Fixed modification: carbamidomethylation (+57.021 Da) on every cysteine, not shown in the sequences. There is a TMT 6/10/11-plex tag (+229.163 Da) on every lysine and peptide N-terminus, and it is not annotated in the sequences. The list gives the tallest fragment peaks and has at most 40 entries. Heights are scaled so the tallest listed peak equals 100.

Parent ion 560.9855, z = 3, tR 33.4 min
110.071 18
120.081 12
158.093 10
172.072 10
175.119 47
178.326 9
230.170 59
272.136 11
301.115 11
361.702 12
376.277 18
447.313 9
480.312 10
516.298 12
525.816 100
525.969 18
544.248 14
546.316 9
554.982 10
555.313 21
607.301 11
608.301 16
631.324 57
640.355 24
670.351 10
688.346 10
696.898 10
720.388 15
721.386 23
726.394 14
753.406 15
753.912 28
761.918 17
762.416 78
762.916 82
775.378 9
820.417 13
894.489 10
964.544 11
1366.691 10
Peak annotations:
120.081  immonium F
158.093  y(1)-17
175.119  y(1)
230.170  cleaved tag
272.136  y(2)-17
301.115  internal GAN(deam)G
516.298  b(4)
525.816  y(7)^2+
554.982  p-18^3+
555.313  p-17^3+
631.324  b(5)
640.355  b(9)^2+
688.346  b(6)
696.898  b(10)^2+
753.912  b(11)^2+
775.378  b(7)
Peptide call: GTGAN(deam)GSFKLNR
Confidence in the match: very high
Other candidates: none in contention
PTMs: deamidation on N5
Molecular formula: C67[13C]8H123N19[15N]2O22
Calculated monoisotopic mass: 1679.9361 Da
Backbone bonds with an ion: 7 of 11
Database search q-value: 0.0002

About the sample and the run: The sample material stems from Homo sapiens. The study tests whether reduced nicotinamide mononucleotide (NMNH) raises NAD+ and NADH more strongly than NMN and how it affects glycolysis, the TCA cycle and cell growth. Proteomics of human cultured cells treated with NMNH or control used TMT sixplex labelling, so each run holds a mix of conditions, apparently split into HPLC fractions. The sample: material: cultured cells. The peptides result from digestion with trypsin. Instrument used: Orbitrap Fusion Lumos. Fragmentation used: HCD.